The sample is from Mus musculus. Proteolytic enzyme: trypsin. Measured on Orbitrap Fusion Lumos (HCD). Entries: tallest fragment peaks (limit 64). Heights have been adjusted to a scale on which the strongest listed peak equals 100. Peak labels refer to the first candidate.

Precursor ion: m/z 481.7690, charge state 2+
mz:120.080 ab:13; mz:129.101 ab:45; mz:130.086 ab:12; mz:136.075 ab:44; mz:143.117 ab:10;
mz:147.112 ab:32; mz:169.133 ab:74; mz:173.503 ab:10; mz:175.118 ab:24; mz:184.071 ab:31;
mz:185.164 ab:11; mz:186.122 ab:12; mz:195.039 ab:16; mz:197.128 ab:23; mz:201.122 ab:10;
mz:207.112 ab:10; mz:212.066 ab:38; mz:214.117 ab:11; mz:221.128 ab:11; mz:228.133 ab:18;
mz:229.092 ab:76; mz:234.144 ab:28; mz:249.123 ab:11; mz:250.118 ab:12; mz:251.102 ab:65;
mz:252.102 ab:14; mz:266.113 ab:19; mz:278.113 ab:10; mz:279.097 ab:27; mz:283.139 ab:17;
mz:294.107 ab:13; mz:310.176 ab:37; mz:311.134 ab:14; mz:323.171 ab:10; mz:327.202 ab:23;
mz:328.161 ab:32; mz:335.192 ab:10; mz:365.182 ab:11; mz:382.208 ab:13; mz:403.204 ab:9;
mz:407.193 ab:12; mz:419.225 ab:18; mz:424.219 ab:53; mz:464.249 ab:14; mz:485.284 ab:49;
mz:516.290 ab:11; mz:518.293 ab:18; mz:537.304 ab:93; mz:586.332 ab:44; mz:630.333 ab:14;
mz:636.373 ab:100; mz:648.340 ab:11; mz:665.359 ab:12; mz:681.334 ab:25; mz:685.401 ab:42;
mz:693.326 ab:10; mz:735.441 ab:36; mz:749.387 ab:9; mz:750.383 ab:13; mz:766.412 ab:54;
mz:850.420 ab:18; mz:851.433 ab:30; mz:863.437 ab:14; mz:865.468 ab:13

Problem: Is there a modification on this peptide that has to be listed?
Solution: Modifications to report: none.

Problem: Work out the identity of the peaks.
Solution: 147.112 y1 +K | 419.225 y4 +SNA | 518.293 y5 +V | 665.359 y6 +F | 766.412 y7 +T | 865.468 y8 +V | 197.128 b2 +PV | 129.101 y1-H2O | 130.086 y1-NH3 | 201.122 y2-NH3 | 648.340 y6-NH3 | 749.387 y7-NH3 | 169.133 a2 | 120.080 imm(F)

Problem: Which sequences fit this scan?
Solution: PVTFVSNAK
Reliability: high

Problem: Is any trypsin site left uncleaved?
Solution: None present.

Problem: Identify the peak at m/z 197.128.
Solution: The peak at m/z 197.128 is b2: the first 2 residues (PV), charge 1+.

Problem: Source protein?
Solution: Beta-glucuronidase (Gusb, P12265), residues 474 to 482.

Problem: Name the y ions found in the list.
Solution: y1, y4, y5, y6, y7 and y8.